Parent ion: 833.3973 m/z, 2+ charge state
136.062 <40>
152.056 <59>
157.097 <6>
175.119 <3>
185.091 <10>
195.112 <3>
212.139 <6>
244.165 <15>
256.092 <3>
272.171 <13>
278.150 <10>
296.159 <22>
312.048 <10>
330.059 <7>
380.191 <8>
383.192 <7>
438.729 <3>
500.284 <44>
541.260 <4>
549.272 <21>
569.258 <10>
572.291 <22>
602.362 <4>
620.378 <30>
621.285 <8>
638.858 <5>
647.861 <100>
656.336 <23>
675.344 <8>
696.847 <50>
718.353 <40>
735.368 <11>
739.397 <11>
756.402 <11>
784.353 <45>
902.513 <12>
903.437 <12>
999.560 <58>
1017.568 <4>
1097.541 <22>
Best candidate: GESPPTPPGQPPIS(ph)PK (0.90)
Modifications: phosphorylation on S14
Formula: C71H113N18O26P
Calculated mass: 1664.7811 Da
Share of listed intensity explained: 62%
Protein match: Phosphatidylinositol 3,4,5-trisphosphate 5-phosphatase 1 (INPP5D, Q92835)
Location: 958-973
Observed mass: 1664.780 Da
Fragment assignments:
136.062 <40> unknown
152.056 <59> unknown
157.097 <6> SP-CO internal
175.119 <3> unknown
185.091 <10> SP internal
195.112 <3> PP internal
212.139 <6> unknown
244.165 <15> y2
256.092 <3> b3-H2O
272.171 <13> unknown
278.150 <10> PPT-H2O internal
296.159 <22> PPT internal
312.048 <10> unknown
330.059 <7> unknown
380.191 <8> PPGQ internal
383.192 <7> SPPT internal
438.729 <3> unknown
500.284 <44> y10-H3PO4^2
541.260 <4> a6
549.272 <21> y10^2
569.258 <10> b6
572.291 <22> unknown
602.362 <4> unknown
620.378 <30> y6-H3PO4
621.285 <8> unknown
638.858 <5> unknown
647.861 <100> y13-H3PO4^2
656.336 <23> unknown
675.344 <8> unknown
696.847 <50> y13^2
718.353 <40> y6
735.368 <11> unknown
739.397 <11> unknown
756.402 <11> unknown
784.353 <45> unknown
902.513 <12> y9-H3PO4
903.437 <12> y8
999.560 <58> y10-H3PO4
1017.568 <4> unknown
1097.541 <22> y10

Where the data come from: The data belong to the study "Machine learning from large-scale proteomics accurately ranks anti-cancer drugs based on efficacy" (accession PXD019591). Sample species: Homo sapiens. Sample details: material: cancer cell line. Proteolysis: trypsin. Instrument used: Q Exactive Plus.